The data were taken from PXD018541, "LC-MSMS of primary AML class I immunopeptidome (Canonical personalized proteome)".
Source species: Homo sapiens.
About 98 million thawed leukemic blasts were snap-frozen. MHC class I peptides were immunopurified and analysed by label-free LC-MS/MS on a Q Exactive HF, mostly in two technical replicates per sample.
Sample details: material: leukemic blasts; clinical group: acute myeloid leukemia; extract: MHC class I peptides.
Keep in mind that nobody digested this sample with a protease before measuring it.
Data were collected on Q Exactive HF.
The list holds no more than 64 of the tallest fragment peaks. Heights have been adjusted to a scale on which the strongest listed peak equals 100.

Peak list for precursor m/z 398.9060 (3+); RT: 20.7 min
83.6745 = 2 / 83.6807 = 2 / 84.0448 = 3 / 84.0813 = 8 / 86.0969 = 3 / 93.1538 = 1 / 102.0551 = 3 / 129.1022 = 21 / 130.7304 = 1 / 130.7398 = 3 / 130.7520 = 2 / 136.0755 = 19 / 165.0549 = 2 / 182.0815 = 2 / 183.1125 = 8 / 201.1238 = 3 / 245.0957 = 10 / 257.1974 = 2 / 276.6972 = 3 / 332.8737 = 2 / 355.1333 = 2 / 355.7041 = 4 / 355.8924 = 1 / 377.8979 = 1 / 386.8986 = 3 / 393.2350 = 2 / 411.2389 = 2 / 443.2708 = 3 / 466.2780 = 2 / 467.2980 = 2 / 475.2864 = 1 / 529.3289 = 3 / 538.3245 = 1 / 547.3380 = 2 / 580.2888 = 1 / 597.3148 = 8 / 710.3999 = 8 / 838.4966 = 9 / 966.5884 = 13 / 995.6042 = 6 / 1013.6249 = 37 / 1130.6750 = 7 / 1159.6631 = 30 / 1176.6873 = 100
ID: EVKKLMRKY
Probability correct: 0.99
Chemical formula: C54H95N15O13S
Calculated mass: 1193.6954 Da
Source protein: Ras association domain-containing protein 2 (RASSF2, P50749)
Protein positions: 297-305
Organism: Homo sapiens
Precursor neutral mass: 1193.696 Da
Fragment annotation:
| m/z | ion |
|---|---|
| 182.08 | y1 |
| 466.28 | y3 |
| 597.31 | y4 |
| 710.40 | y5 |
| 355.70 | y5++ |
| 838.50 | y6 |
| 966.59 | y7 |
| 355.89 | y8+++ |
| 443.27 | b7++ |
| 1013.62 | b8 |
| 580.29 | y4-NH3 |
| 411.24 | y6-NH3++ |
| 475.29 | y7-NH3++ |
| 467.30 | b4-H2O |
| 995.60 | b8-H2O |
| 102.06 | a1 |
| 201.12 | a2 |
| 393.24 | prec-NH3+++ |
| 529.33 | internal KLMR |
| 84.04 | Imm-E-H2O |
| 84.08 | Imm-K-NH3 |
| 86.10 | Imm-L/I |
| 136.08 | Imm-Y |